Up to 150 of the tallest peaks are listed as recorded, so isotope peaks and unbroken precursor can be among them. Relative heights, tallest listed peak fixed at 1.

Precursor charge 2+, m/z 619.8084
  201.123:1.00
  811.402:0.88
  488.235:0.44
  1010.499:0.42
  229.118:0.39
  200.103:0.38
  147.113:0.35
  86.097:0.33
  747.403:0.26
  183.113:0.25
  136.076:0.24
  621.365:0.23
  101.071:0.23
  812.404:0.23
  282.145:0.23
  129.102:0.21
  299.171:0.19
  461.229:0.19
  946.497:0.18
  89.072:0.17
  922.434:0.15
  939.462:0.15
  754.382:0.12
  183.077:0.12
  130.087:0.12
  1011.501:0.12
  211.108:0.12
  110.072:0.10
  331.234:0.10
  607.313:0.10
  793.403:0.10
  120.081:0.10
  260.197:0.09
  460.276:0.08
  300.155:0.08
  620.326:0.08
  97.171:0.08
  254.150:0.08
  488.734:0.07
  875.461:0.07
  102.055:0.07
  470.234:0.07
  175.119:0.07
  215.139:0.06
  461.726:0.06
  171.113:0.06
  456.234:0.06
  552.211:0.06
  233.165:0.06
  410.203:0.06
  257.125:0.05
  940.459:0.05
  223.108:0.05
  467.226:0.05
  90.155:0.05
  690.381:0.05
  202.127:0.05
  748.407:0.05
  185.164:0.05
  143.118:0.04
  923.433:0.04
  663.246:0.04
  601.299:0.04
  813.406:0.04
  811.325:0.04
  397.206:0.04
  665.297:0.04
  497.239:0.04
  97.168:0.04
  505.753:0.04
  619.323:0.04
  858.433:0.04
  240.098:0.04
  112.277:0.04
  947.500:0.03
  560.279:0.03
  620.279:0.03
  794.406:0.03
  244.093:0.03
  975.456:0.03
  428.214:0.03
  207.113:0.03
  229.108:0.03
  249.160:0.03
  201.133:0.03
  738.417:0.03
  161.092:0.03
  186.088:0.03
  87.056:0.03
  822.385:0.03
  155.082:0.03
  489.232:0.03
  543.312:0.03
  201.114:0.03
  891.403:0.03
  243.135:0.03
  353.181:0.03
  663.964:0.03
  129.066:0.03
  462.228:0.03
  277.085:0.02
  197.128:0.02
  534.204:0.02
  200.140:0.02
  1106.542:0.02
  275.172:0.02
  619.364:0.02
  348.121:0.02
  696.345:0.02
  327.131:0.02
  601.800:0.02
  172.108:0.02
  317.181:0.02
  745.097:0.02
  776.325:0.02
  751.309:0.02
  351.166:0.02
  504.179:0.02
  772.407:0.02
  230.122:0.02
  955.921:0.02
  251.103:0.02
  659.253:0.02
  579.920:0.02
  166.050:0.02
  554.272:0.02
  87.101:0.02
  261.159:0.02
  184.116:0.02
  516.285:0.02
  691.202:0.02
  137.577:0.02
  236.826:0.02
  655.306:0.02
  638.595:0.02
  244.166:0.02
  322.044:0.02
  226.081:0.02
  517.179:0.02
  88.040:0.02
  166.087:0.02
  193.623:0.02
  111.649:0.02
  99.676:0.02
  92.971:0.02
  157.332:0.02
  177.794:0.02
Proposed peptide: EVAQGFM[Oxidation]EAIK
Probability correct: 99%
Matched intensity: 64%; Backbone bonds with an ion: 9 of 10; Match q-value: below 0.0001; Neutral mass: 1237.602 Da; Residues whose order the peaks leave open: E1-V2
Assignments: 201.123 = a2; 811.402 = y7; 1010.499 = y9; 229.118 = b2; 200.103 = int(AQ); 147.113 = y1; 86.097 = immonium L/I; 747.403 = y7-CH4SO; 101.071 = immonium Q; 812.404 = y7 isotope; 282.145 = b3-H2O; 129.102 = y1-H2O; 299.171 = int(VAQ); 461.229 = y8-H2O²⁺; 946.497 = y9-CH4SO; 922.434 = y8-NH3; 939.462 = y8; 754.382 = y6; 130.087 = y1-NH3; 1011.501 = y9 isotope; 211.108 = b2-H2O; 331.234 = y3; 607.313 = y5; 120.081 = immonium F; 260.197 = y2; 460.276 = y4; 300.155 = b3; 875.461 = y8-CH4SO; 102.055 = a1; 470.234 = y8²⁺; 171.113 = int(VA); 410.203 = b4-H2O; 257.125 = int(AQG); 940.459 = y8 isotope; 467.226 = b5-H2O; 690.381 = y6-CH4SO; 202.127 = a2 isotope; 748.407 = y7-CH4SO isotope; 143.118 = int(VA-CO); 923.433 = y8-NH3 isotope; 813.406 = y7 2nd isotope; 497.239 = y9-NH3²⁺; 505.753 = y9²⁺; 947.500 = y9-CH4SO isotope; 428.214 = b4; 186.088 = int(QG); 543.312 = y5-CH4SO; 277.085 = int(M[Oxidation]E); 348.121 = int(M[Oxidation]EA); 172.108 = int(AQ-CO); 230.122 = b2 isotope; 87.101 = immonium L/I isotope

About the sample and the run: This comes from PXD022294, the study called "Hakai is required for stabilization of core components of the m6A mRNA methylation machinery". Biological source: Drosophila melanogaster. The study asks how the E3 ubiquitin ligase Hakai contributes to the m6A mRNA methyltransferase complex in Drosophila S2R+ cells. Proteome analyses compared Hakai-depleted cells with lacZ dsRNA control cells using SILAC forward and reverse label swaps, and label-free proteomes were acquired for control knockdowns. The sample: strain: S2R+; material: cells; genotype: control knockdown (lacZ dsRNA). The peptides result from digestion with trypsin. Instrument: Q Exactive Plus, HCD.